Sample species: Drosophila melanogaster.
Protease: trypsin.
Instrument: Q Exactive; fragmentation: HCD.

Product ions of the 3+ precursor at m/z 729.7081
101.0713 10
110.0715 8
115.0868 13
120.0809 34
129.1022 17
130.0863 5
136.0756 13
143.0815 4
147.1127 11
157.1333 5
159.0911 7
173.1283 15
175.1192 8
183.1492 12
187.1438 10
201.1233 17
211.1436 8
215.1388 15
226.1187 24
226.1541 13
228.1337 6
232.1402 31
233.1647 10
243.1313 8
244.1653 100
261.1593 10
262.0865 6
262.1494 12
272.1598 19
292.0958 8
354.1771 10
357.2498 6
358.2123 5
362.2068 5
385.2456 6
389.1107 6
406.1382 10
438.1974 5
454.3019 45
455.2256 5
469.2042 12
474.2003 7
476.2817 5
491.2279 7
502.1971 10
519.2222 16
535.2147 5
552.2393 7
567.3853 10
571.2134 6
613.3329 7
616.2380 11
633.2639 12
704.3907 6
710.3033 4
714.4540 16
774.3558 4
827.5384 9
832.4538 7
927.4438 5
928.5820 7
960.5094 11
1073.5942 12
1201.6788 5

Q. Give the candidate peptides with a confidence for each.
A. SGM[+15.9949]NLNPQQDGTTLFIPIPK
How sure: 99%
Next best: none

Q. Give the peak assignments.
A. 101.0713 = Imm-Q, 120.0809 = Imm-F, 129.1022 = y1-H2O, 130.0863 = y1-NH3, 147.1127 = y1, 183.1492 = int(IP-CO), 187.1438 = int(TL-CO), 211.1436 = int(IP), 215.1388 = int(TL), 226.1187 = int(PQ), 226.1541 = y2-H2O, 228.1337 = int(NL), 233.1647 = int(LF-CO), 244.1653 = y2, 261.1593 = int(LF), 262.0865 = int(M[+15.9949]N), 292.0958 = b3, 354.1771 = int(PQQ), 357.2498 = y3, 358.2123 = int(FIP), 362.2068 = int(TLF), 389.1107 = b4-NH3, 406.1382 = b4, 454.3019 = y4, 455.2256 = b5-CH4SO, 469.2042 = int(PQQD), 491.2279 = a5, 502.1971 = b5-NH3, 519.2222 = b5, 567.3853 = y5, 616.2380 = b6-NH3, 633.2639 = b6, 714.4540 = y6, 827.5384 = y7, 928.5820 = y8, 1201.6788 = y11

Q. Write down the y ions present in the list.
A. y1, y2, y3, y4, y5, y6, y7, y8 and y11.